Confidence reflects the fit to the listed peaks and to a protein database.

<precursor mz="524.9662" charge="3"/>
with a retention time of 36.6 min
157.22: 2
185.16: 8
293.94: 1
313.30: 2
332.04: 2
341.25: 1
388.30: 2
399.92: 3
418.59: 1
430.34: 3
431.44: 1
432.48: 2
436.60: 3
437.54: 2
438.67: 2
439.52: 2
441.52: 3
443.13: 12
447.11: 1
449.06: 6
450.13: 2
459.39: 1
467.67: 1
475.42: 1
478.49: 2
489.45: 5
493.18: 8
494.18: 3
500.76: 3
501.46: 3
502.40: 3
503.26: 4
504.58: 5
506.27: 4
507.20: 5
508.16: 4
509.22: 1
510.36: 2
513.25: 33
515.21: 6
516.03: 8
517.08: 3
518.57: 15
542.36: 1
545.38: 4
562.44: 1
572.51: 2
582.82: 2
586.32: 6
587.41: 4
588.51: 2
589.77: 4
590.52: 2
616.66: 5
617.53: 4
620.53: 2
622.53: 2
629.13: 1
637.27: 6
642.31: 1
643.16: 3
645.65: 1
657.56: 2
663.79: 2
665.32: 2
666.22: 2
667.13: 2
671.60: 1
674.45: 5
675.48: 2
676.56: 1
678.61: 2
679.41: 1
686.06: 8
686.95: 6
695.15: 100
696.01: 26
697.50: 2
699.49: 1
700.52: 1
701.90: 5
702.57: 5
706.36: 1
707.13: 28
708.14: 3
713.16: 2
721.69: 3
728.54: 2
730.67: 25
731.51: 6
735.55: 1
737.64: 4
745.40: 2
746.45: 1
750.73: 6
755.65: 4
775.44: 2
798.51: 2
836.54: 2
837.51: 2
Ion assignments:
| m/z | ion |
|---|---|
| 157.22 | a2 |
| 185.16 | b2 |
| 388.30 | y7 2+ |
| 430.34 | y4 |
| 503.26 | y9 2+ |
| 545.38 | y5 |
| 674.45 | y6 |
| 675.48 | y6 13C |
| 695.15 | y13 2+ |
| 697.50 | b7 |
| 730.67 | y14 2+ |
Suggested sequence: LAGVKVETTEDLVAK (high)
Monoisotopic mass: 1571.8770 Da
Precursor mass error: -0.2 ppm
Explained intensity: 31%
Backbone bonds with an ion: 8 of 14
Protein: Electron transfer flavoprotein subunit beta (Etfb, Q68FU3)
Residues: 234-248
Observed mass: 1571.877 Da
Residues whose order the peaks leave open: G3-V6, L12-K15

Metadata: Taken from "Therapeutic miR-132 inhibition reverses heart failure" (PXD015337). The biological source of the sample is Rattus norvegicus. Experimental condition: material: neonatal rat cardiomyocytes, membrane protein fraction. Enzyme: trypsin. Instrument = Orbitrap Fusion Lumos. Fragment m/z values are accurate only to about 0.5.